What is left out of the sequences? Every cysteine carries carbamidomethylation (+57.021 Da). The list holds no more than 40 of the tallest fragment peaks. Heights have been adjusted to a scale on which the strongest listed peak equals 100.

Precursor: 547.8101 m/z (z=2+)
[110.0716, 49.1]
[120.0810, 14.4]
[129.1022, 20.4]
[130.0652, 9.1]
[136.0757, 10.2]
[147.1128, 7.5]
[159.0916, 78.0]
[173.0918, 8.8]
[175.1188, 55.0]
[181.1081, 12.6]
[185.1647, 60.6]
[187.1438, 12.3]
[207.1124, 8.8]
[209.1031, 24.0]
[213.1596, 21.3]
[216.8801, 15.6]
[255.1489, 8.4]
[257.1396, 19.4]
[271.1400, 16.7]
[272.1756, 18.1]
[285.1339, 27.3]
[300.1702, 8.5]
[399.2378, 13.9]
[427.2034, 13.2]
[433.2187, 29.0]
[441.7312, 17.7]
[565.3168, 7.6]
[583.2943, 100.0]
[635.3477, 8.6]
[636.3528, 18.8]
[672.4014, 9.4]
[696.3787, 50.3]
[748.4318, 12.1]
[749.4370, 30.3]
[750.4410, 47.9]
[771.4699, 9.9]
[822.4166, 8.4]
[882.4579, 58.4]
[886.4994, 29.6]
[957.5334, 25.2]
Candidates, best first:
1. LVWLGVHDR: high, 99%
Bond coverage: 5 of 8
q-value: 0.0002
Measured neutral mass: 1093.606 Da
Fragment assignments: imm H = 110.07, imm W = 159.09, y1 = 175.12, a2 = 185.16, b2 = 213.16, WL-CO internal = 272.18, WL internal = 300.17, b3 = 399.24, y3 = 427.20, y7-NH3²⁺ = 433.22, y7²⁺ = 441.73, y5 = 583.29, y6 = 696.38, y7 = 882.46

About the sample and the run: In terms of species, the sample is from Phaffia rhodozyma. Experimental condition: strain: CBS 6938; genotype: wild type; material: cells; time: 12 h culture; extract: K-ε-GG ubiquitin remnant peptide enrichment. Proteolysis: trypsin. Note that the data were acquired on Q Exactive HF-X with HCD fragmentation.